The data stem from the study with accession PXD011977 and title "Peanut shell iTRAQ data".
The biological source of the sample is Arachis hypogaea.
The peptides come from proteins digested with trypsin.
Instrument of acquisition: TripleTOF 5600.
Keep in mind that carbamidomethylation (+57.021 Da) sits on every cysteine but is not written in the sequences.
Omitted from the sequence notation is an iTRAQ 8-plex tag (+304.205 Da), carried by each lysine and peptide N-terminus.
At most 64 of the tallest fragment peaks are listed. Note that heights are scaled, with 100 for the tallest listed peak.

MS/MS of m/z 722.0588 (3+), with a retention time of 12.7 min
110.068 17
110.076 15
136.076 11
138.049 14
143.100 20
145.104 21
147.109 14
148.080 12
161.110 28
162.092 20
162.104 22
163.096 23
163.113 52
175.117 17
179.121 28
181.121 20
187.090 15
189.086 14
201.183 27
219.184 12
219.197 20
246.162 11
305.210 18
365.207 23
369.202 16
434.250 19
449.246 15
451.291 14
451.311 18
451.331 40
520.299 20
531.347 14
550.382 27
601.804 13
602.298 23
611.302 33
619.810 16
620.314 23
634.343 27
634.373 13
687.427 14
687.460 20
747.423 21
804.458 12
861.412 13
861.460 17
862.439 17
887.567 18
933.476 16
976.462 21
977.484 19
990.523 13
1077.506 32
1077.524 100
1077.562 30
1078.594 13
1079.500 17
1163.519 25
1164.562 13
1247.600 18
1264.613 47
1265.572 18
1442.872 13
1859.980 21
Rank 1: GSANLGEGASESLHVK [strong, 90%]
Formula: C78[13C]14H154N26[15N]2O31; Calculated monoisotopic mass: 2163.1745 Da; Precursor error: -9.2 ppm; Share of listed intensity explained: 15%; Bond coverage: 9 of 15; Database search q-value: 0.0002; Measured neutral mass: 2163.155 Da; Order taken from the database: G1-A3, A9-E11, S12-H14
Matched peaks:
ion	m/z
y1	451.31
y2	550.38
y5	887.57
b3	520.30
b4	634.34
b5	747.42
b6	804.46
b7	933.48
b8	990.52
imm(H)	110.07
intact tag	305.21